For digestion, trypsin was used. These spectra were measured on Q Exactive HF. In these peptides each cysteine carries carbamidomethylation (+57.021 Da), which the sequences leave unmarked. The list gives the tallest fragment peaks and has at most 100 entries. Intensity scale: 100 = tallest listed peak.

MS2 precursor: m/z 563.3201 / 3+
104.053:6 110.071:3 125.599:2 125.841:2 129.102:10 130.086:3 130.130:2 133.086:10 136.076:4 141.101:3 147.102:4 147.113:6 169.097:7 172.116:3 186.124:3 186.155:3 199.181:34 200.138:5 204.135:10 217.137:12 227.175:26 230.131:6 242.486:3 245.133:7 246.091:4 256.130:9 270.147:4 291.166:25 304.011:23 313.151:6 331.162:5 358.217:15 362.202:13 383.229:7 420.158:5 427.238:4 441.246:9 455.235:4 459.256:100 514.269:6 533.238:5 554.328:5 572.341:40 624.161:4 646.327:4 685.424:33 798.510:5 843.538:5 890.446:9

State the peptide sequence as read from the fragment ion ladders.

Precursor m/z 563.3201, charge 3+, neutral mass 1686.938 Da.

y ladder from the C-terminus, baseline water + proton = 19.018:
y1 147.113: +128.095 = K
y2 204.135: +57.022 = G
y3 291.166: +87.031 = S
y4 362.202: +71.036 = A
y5 459.256: +97.054 = P
y6 572.341: +113.085 = L/I
y7 685.424: +113.083 = L/I
y8 798.510: +113.086 = L/I
From the end of the y ladder to the whole peptide (MH+): 889.44 = an open gap

From the N-terminus, the b series, with one proton (1.007) as its origin:
b2 227.175: +226.168 = maybe L/I + L/I
b3 358.217: +131.042 = M
b ion 890.446: +532.229 = an open gap

The steps fix (226.168 Da)M(532.229 Da)LLLPASGK, where a mass stands for residues that they leave open. L = Leu or Ile.

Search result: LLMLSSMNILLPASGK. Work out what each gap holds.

The gap of 226.168 is LL, calculated 226.168.
The gap of 532.229 is LSSMN, calculated 532.232.
Whole peptide: calculated 1686.941 Da, measured 1686.938.

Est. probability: 99%
Fragment ions: 147.113 (y1) | 204.135 (y2) | 291.166 (y3) | 362.202 (y4) | 459.256 (y5) | 230.131 (y5^2) | 572.341 (y6) | 685.424 (y7) | 798.510 (y8) | 227.175 (b2) | 358.217 (b3) | 890.446 (b8) | 129.102 (y1-H2O) | 130.086 (y1-NH3) | 186.124 (y2-H2O) | 441.246 (y5-H2O) | 554.328 (y6-H2O) | 199.181 (a2) | 141.101 (PA-CO internal) | 169.097 (PA internal) | 217.137 (LM-CO internal) | 245.133 (LM internal) | 246.091 (MN internal) | 256.130 (PAS internal) | 313.151 (PASG internal) | 420.158 (SSMN internal) | 104.053 (immonium M)